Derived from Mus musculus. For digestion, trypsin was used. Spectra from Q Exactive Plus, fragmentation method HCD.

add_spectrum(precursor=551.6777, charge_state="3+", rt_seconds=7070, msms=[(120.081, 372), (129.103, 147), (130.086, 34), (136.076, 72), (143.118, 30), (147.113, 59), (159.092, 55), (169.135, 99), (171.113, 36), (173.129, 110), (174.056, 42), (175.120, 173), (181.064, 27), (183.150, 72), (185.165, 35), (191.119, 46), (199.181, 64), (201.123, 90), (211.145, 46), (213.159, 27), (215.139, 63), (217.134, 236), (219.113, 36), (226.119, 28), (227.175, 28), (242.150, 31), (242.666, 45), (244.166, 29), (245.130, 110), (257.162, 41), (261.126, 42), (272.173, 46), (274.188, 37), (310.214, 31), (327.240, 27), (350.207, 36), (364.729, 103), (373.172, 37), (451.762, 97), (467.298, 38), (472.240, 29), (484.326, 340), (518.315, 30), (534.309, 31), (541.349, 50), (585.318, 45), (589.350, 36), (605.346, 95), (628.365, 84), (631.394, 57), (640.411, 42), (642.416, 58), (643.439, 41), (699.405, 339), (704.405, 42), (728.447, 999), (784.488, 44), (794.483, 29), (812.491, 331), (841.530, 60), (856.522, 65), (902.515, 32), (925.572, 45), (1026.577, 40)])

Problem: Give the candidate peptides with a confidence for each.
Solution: KVVTAEAIIPFPLVR
Confidence: 99%
Lower-ranked matches: n/a

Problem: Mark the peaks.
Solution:
728.447	y6
120.081	imm(F)
484.326	y4
699.405	b7
812.491	b8
217.134	internal PF-CO
175.120	y1
173.129	internal VT-CO
245.130	internal PF
364.729	y6^2+
201.123	internal VT
628.365	b6
199.181	internal II-CO
841.530	y7
631.394	y5
211.145	b2-NH3
925.572	b9
242.666	y4^2+
257.162	y2-NH3
467.298	y4-NH3
274.188	y2
373.172	internal TAEA
350.207	b7^2+
185.165	internal LV-CO
310.214	b3-NH3
794.483	b8-H2O
227.175	internal II
213.159	internal LV
327.240	b3

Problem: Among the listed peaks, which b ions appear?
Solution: b3, b6, b7, b8 and b9.

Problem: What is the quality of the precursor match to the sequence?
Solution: Calculation gives m/z 551.6748, hence an error of +5.3 ppm.

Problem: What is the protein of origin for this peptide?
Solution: Protein misato homolog 1 (Msto1, Q2YDW2), residues 352 to 366.

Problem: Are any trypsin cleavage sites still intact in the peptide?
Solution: Missed cleavage count: 1; located after K1.